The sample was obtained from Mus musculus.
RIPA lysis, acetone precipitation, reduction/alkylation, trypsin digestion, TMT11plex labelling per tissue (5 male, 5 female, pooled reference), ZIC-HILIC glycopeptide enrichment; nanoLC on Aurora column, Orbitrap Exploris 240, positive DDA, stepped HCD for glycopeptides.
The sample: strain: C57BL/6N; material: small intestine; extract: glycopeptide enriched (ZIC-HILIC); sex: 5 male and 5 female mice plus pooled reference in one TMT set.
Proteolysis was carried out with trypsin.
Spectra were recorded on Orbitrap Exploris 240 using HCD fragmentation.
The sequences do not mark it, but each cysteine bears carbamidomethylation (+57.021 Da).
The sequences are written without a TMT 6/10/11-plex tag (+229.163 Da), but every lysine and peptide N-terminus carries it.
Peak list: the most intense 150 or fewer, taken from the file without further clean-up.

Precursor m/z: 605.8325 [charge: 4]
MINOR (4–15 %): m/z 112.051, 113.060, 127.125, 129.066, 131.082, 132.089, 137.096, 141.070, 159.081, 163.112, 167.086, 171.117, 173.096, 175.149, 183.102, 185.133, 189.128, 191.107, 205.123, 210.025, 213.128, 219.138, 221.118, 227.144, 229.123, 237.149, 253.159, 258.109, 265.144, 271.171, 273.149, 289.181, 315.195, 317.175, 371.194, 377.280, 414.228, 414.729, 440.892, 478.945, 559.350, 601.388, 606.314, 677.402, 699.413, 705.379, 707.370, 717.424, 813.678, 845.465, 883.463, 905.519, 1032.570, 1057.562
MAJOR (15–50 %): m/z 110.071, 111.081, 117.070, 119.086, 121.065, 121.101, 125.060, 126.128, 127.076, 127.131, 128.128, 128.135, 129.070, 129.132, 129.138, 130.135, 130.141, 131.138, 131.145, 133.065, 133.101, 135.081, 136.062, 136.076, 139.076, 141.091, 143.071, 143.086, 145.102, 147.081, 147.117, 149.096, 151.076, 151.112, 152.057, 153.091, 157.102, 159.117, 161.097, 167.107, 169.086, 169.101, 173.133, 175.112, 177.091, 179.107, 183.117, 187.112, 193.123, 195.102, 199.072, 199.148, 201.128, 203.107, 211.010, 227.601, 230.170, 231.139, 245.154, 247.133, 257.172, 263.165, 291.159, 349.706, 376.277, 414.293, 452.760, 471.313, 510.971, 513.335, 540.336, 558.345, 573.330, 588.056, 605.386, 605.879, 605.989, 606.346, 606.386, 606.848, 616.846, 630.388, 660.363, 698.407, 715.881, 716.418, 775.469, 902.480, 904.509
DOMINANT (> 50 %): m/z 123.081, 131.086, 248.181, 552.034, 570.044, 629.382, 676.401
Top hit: AIGSASEGAQSSLQEVYHK
Match confidence: firm
Next best: none in contention
Monoisotopic mass: 2419.2749 Da | Share of listed intensity explained: 32% | Bond coverage: 17 of 18 | Observed mass: 2419.301 Da
Ions assigned:
  110.071 Imm-H
  126.128 tag reporter
  127.125 tag reporter
  127.131 tag reporter
  128.128 tag reporter
  128.135 tag reporter
  129.132 tag reporter
  129.138 tag reporter
  130.135 tag reporter
  130.141 tag reporter
  131.138 tag reporter
  131.145 tag reporter
  136.076 Imm-Y
  230.170 whole tag
  257.172 y2²⁺
  258.109 int. EGA
  371.194 int. LQE
  376.277 y1
  377.280 y1 iso1
  414.293 b2
  452.760 y5²⁺
  471.313 b3
  513.335 y2
  540.336 b4-H2O
  558.345 b4
  559.350 b4 iso1
  573.330 y7²⁺
  601.388 a5
  616.846 y8²⁺
  629.382 b5
  630.388 b5 iso1
  660.363 y9²⁺
  676.401 y3
  677.402 y3 iso1
  698.407 b6-H2O
  699.413 b6-H2O iso1
  707.370 y18³⁺
  715.881 y10-NH3²⁺
  716.418 b6
  717.424 b6 iso1
  775.469 y4
  845.465 b7
  902.480 b8
  904.509 y5
  905.519 y5 iso1
  1032.570 y6